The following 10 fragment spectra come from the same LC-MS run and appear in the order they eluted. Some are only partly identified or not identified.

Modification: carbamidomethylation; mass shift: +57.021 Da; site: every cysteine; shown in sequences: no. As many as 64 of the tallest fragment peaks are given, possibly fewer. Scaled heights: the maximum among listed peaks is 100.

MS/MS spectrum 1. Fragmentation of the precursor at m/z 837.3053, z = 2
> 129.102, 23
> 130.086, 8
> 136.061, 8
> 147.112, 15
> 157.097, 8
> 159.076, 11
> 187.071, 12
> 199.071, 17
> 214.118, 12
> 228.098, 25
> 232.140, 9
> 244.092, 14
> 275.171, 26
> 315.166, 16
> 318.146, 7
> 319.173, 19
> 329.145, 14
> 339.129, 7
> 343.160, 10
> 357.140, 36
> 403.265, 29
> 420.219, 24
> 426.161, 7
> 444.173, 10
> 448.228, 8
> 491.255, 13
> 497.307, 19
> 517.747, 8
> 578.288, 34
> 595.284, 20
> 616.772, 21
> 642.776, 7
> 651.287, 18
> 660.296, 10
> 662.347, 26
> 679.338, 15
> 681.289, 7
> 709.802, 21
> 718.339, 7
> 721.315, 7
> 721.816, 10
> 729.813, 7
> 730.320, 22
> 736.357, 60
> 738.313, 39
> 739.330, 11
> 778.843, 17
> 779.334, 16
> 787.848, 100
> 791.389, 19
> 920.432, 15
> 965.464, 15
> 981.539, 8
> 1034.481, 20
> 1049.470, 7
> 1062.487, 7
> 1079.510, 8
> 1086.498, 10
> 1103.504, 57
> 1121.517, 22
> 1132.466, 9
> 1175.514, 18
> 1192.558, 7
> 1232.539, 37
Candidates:
  TGS(+79.97)ESS(+79.97)QTGTSATSGR (0.95)
Mass error: -1.1 ppm | Cleavages seen: 10 of 15 | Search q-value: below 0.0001
Annotated peaks: 159.076: b(2), 228.098: b(3)-H3PO4, 232.140: y(2), 319.173: y(3), 357.140: b(4)-H3PO4, 420.219: y(4), 444.173: b(5)-H3PO4, 491.255: y(5), 517.747: y(11)-H3PO4^2, 578.288: y(6), 679.338: y(7), 718.339: y(8)-H2O, 736.357: y(8), 965.464: y(10), 1034.481: y(11)-H3PO4, 1121.517: y(12)-H3PO4, 1132.466: y(11)

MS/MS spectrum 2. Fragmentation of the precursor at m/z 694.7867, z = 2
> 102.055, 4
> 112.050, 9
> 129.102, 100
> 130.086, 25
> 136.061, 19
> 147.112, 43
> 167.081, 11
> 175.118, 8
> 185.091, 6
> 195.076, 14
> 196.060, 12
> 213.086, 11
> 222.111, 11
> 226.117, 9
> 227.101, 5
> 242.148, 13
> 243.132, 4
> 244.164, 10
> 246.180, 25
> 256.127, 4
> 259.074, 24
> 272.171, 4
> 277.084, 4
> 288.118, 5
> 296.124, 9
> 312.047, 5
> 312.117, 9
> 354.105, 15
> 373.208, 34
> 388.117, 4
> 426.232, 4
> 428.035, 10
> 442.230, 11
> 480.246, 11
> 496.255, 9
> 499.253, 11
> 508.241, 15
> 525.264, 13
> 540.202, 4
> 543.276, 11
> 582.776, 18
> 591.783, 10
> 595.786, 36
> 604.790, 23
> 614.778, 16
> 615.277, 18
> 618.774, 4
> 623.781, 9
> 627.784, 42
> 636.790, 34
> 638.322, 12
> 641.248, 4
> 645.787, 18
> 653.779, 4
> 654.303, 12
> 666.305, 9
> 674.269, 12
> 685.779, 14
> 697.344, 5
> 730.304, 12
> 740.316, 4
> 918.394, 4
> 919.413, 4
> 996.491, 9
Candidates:
  EM(+15.99)EDKVTS(+79.97)PEK (0.98)
Mass error: +0.7 ppm | Cleavages seen: 6 of 10 | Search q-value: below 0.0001
Annotated peaks: 102.055: a(1), 129.102: y(1)-H2O, 130.086: y(1)-NH3, 147.112: y(1), 213.086: b(2)-CH4SO, 259.074: b(2)-H2O, 277.084: b(2), 373.208: y(3), 388.117: b(3)-H2O, 442.230: y(4)-H3PO4, 540.202: y(4), 543.276: y(5)-H3PO4, 641.248: y(5), 645.787: p-H3PO4^2, 685.779: p-H2O^2, 730.304: b(6)-H2O, 740.316: y(6)

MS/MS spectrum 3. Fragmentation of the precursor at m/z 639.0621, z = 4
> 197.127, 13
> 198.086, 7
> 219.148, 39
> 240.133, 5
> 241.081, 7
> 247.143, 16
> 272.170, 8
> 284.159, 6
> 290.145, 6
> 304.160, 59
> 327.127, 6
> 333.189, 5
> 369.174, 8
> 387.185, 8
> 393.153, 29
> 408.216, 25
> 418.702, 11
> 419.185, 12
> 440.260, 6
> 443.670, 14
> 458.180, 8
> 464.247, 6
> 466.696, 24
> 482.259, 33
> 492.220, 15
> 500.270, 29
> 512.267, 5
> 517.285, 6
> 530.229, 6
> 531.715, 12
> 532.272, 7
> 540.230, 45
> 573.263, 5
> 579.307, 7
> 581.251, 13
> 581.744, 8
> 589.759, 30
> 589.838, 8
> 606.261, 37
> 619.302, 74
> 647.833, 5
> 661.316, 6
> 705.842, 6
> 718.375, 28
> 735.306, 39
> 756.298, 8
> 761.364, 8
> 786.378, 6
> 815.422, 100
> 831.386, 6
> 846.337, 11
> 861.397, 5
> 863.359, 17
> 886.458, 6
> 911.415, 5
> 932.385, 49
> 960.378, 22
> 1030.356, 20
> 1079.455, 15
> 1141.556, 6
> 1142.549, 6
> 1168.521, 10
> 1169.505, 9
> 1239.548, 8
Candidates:
  EEKLPPPRS(+79.97)PQAQEAPVSIDER (0.90)
Mass error: -3.1 ppm | Cleavages seen: 10 of 21 | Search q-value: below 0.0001
Annotated peaks: 241.081: b(2)-H2O, 284.159: internal PVS, 304.160: y(2), 369.174: b(3)-H2O, 387.185: b(3), 408.216: y(7)^2, 419.185: y(3), 482.259: b(4)-H2O, 500.270: b(4), 512.267: internal PVSID, 532.272: y(4), 579.307: b(5)-H2O, 619.302: y(5), 661.316: b(11)-H2O^2, 705.842: b(12)^2, 718.375: y(6), 761.364: b(13)-NH3^2, 815.422: y(7), 861.397: b(15)-NH3^2, 886.458: y(8)

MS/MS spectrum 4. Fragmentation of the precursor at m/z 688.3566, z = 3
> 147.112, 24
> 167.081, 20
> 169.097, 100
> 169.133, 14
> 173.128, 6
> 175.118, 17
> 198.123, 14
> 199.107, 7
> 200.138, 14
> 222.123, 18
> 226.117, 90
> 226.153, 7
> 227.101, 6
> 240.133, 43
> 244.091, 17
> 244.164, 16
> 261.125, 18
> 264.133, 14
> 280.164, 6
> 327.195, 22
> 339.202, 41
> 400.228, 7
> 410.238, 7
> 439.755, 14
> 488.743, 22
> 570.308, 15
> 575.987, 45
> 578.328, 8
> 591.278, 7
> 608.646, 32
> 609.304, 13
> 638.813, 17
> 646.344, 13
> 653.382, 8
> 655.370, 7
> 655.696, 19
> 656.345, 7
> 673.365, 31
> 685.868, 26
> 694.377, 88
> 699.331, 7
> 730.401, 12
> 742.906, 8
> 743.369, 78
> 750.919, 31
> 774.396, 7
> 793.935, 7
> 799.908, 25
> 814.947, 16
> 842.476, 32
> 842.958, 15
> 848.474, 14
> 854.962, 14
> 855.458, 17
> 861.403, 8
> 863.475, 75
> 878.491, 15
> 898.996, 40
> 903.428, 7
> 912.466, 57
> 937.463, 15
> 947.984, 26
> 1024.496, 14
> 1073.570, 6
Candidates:
  APAPQLPSIPDRS(+79.97)PRPQR (0.99)
Mass error: +0.3 ppm | Cleavages seen: 8 of 17 | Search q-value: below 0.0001
Annotated peaks: 169.097: b(2), 175.118: y(1), 198.123: internal PQ-CO, 222.123: b(3)-H2O, 226.117: internal PQ, 240.133: b(3), 327.195: y(5)^2, 339.202: internal PQL, 400.228: y(3), 410.238: internal APQL, 439.755: y(7)-H3PO4^2, 488.743: y(7)^2, 578.328: b(6), 608.646: y(15)^3, 653.382: y(5), 655.696: p-H3PO4^3, 694.377: y(12)-H3PO4^2, 743.369: y(12)^2, 750.919: y(13)-H3PO4^2, 799.908: y(13)^2, 814.947: y(14)-H3PO4^2, 863.475: y(15)-H3PO4^2, 898.996: y(16)-H3PO4^2, 912.466: y(15)^2, 947.984: y(16)^2

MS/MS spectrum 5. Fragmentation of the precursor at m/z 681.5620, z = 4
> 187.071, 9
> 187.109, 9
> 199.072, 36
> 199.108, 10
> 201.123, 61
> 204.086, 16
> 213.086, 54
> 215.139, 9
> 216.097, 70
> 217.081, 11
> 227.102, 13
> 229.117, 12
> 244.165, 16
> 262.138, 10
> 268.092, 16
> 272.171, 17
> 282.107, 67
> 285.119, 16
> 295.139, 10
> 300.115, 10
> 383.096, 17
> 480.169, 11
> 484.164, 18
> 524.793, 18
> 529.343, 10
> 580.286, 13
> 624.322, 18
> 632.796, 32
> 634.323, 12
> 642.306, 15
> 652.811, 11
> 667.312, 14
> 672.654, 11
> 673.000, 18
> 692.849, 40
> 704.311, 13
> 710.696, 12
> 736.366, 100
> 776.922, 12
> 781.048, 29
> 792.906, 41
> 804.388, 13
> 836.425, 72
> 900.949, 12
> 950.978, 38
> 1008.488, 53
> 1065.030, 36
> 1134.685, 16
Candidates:
  TNS(+79.97)PDLDTQSLSHSSGTDRDLLQR (0.90)
Mass error: -0.2 ppm | Cleavages seen: 11 of 23 | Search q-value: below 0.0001
Annotated peaks: 199.072: b(2)-NH3, 201.123: internal SL, 213.086: internal PD, 216.097: b(2), 217.081: internal DT, 229.117: internal DL, 285.119: b(3)-H3PO4, 383.096: b(3), 529.343: y(4), 624.322: y(11)^2, 634.323: y(17)^3, 672.654: y(18)^3, 692.849: y(12)^2, 736.366: y(13)^2, 781.048: y(21)^3, 792.906: y(14)^2, 836.425: y(15)^2, 950.978: y(17)^2, 1008.488: y(18)^2, 1065.030: y(19)^2

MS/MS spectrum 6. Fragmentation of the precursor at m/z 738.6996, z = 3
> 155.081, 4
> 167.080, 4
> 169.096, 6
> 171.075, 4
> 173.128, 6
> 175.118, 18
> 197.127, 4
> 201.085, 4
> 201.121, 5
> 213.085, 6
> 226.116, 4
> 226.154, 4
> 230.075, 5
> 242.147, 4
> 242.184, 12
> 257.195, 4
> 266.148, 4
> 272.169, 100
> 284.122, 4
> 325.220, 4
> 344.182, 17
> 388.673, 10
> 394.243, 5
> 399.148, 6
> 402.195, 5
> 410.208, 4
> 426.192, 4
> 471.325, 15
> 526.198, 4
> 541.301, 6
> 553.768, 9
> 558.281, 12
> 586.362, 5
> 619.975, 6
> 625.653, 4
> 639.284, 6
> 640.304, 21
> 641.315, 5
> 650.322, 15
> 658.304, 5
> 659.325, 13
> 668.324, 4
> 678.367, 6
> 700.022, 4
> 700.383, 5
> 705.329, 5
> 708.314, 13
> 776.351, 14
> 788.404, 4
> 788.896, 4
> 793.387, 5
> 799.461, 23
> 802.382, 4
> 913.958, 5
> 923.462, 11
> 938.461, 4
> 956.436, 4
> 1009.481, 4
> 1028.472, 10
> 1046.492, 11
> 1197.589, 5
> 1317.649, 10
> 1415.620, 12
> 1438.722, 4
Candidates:
  LKKGESGVPGEDAGLHLSS(+79.97)PR (0.85)
  another sequence or form (0.15)
Mass error: -3.2 ppm | Cleavages seen: 7 of 20
Annotated peaks: 155.081: internal PG, 173.128: internal LS-CO, 175.118: y(1), 197.127: internal VP, 201.121: internal LS, 242.147: internal AGL, 242.184: b(2), 257.195: internal KK, 272.169: y(2), 284.122: internal PGE, 388.673: y(6)^2, 399.148: internal PGED, 402.195: internal KGES, 526.198: y(4), 541.301: y(5)-H3PO4, 639.284: y(5), 658.304: y(19)^3, 659.325: y(13)-H3PO4^2, 678.367: y(6)-H3PO4, 708.314: y(13)^2, 788.404: b(16)^2, 799.461: b(8), 1317.649: y(13)-H3PO4, 1415.620: y(13)

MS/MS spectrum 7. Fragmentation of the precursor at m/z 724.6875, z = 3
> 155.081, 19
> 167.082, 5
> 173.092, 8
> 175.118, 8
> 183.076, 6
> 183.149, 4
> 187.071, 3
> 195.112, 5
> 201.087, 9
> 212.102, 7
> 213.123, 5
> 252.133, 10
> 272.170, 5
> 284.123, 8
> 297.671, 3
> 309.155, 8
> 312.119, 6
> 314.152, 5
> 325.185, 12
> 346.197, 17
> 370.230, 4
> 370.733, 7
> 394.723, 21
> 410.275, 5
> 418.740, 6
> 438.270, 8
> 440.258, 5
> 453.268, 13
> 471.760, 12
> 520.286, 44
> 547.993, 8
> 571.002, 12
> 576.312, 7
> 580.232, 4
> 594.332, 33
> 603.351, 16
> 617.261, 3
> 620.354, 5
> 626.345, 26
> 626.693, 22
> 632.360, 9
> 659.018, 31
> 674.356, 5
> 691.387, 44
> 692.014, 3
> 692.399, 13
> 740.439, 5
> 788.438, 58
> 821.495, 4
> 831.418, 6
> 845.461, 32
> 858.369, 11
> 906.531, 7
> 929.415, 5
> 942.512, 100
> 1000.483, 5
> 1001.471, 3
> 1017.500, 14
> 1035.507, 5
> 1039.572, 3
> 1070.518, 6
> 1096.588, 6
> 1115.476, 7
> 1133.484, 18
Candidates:
  LPNLSS(+79.97)PSAEGPPGPPPGPAPR (0.75)
  LPNLS(+79.97)SPSAEGPPGPPPGPAPR (0.15)
  LPNLSSPS(+79.97)AEGPPGPPPGPAPR (0.05)
Annotated peaks for the leading candidate: 155.081: internal GP, 173.092: internal AE-CO, 175.118: y(1), 183.076: internal AE-H2O, 183.149: a(2), 187.071: internal EG, 195.112: internal PP, 201.087: internal AE, 212.102: internal PN, 252.133: internal GPP, 272.170: y(2), 284.123: internal EGP, 297.671: y(6)^2, 309.155: internal GPPG, 325.185: b(3), 346.197: y(7)^2, 394.723: y(8)^2, 410.275: a(4), 438.270: b(4), 440.258: y(4), 471.760: y(10)^2, 520.286: y(11)^2, 594.332: y(6), 674.356: y(7)-NH3, 691.387: y(7), 788.438: y(8), 845.461: y(9), 858.369: b(8)-H2O, 929.415: b(9)-H2O, 942.512: y(10), 1035.507: b(11)-H3PO4, 1039.572: y(11), 1096.588: y(12), 1115.476: b(11)-H2O, 1133.484: b(11)

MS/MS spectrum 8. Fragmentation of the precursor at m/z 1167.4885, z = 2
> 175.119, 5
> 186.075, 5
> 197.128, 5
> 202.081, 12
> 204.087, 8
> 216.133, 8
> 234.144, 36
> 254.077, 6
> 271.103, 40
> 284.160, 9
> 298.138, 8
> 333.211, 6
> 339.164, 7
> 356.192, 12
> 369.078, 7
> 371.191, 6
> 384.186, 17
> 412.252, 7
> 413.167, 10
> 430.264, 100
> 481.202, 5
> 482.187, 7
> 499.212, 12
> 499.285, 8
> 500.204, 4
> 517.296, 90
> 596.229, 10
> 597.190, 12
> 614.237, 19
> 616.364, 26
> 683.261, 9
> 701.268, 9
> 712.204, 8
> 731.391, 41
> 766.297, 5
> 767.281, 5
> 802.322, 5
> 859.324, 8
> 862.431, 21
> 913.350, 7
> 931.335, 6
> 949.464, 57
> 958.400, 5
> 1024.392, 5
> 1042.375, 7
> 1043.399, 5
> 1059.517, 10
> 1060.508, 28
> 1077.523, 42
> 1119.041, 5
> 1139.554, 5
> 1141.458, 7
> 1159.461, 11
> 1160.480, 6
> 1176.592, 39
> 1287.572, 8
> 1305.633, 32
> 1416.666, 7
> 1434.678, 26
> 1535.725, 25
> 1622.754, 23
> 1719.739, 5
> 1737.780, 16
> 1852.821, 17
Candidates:
  SNS(+79.97)LDDSTEEVQSMDVSPVSK (0.99)
Mass error: +0.3 ppm | Cleavages seen: 18 of 20 | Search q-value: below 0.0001
Annotated peaks: 197.128: internal PV, 202.081: b(2), 216.133: y(2)-H2O, 234.144: y(2), 271.103: b(3)-H3PO4, 284.160: internal VSP, 333.211: y(3), 369.078: b(3), 371.191: internal SPVS, 384.186: b(4)-H3PO4, 412.252: y(4)-H2O, 430.264: y(4), 499.212: b(5)-H3PO4, 499.285: y(5)-H2O, 517.296: y(5), 597.190: b(5), 614.237: b(6)-H3PO4, 616.364: y(6), 701.268: b(7)-H3PO4, 731.391: y(7), 802.322: b(8)-H3PO4, 862.431: y(8), 949.464: y(9), 1059.517: y(10)-H2O, 1077.523: y(10), 1176.592: y(11), 1305.633: y(12), 1416.666: y(13)-H2O, 1434.678: y(13), 1535.725: y(14), 1622.754: y(15), 1737.780: y(16), 1852.821: y(17)

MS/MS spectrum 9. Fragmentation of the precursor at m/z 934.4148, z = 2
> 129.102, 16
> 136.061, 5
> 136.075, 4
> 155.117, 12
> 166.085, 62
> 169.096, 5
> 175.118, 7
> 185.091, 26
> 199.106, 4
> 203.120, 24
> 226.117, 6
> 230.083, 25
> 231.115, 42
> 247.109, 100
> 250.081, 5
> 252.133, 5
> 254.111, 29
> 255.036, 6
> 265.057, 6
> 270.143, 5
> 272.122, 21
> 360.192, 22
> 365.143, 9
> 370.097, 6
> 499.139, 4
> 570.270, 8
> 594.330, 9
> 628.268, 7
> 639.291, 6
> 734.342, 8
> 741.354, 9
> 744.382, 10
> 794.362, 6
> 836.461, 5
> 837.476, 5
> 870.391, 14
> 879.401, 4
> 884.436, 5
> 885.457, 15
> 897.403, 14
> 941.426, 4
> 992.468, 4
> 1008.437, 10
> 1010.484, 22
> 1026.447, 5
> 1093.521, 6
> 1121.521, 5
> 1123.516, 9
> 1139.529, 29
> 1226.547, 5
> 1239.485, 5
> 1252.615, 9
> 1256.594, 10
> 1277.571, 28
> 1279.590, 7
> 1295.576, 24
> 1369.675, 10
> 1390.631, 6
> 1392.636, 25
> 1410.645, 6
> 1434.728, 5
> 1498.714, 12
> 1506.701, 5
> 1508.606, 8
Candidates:
  VM(+15.99)IPTAPHTEYIESS(+79.97)P (0.98)
Mass error: +2.1 ppm | Cleavages seen: 7 of 15
Annotated peaks: 136.075: imm. Y, 185.091: y(2)-H3PO4, 247.109: b(2), 252.133: internal PTA-H2O, 265.057: y(2)-H2O, 270.143: internal PTA, 272.122: y(3)-H3PO4, 360.192: b(3), 370.097: y(3), 499.139: y(4), 628.268: internal PHTEY, 741.354: internal PHTEYI, 1093.521: b(10), 1239.485: y(10), 1256.594: b(11), 1369.675: b(12), 1410.645: y(13)-H3PO4, 1498.714: b(13), 1508.606: y(13)

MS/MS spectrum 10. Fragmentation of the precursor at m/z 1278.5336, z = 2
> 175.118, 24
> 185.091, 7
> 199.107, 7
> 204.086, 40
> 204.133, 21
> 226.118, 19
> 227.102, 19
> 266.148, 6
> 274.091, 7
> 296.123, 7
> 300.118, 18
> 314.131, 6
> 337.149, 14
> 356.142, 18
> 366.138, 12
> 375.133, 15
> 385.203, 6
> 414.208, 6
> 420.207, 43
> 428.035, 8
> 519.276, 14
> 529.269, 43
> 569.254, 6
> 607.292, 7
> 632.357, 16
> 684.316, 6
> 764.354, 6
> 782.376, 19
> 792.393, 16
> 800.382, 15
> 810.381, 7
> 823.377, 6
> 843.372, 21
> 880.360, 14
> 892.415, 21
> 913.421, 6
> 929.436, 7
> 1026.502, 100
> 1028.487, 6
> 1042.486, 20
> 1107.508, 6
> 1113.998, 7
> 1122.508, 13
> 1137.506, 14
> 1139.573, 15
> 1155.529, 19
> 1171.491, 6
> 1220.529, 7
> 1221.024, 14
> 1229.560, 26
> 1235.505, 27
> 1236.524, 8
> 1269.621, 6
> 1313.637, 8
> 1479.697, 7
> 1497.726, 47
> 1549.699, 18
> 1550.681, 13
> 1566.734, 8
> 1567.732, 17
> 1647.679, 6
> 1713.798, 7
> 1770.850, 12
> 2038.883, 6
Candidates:
  VDCPSEGFS(+79.97)PSSSLPHCLVSEGK (0.85)
  another sequence or form (0.15)
Mass error: -7.2 ppm | Cleavages seen: 12 of 22
Annotated peaks: 185.091: internal PS, 204.133: y(2), 296.123: internal PSE-H2O, 314.131: internal PSE, 375.133: b(3), 385.203: internal SSLP, 420.207: y(4), 519.276: y(5), 632.357: y(6), 792.393: y(7), 929.436: y(8), 1026.502: y(9), 1042.486: y(20)-H3PO4^2, 1122.508: y(21)-H3PO4^2, 1139.573: y(10), 1171.491: y(21)^2, 1229.560: p-H3PO4^2, 1313.637: y(12), 1479.697: y(14)-H2O, 1497.726: y(14), 1566.734: y(15)-H3PO4, 1647.679: y(15)-NH3, 1713.798: y(16)-H3PO4, 1770.850: y(17)-H3PO4, 2038.883: b(19)-H3PO4

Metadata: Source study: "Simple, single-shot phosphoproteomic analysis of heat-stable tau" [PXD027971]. The study covers Macaca mulatta and Rattus norvegicus. Experimental condition: material: dorsolateral prefrontal cortex; time: 25.3 years of age; age group: aged; extract: heat-stable fraction, TiO2 phosphopeptide enrichment. The protein sample was treated with trypsin for digestion. Mass spectrometer used: Q Exactive.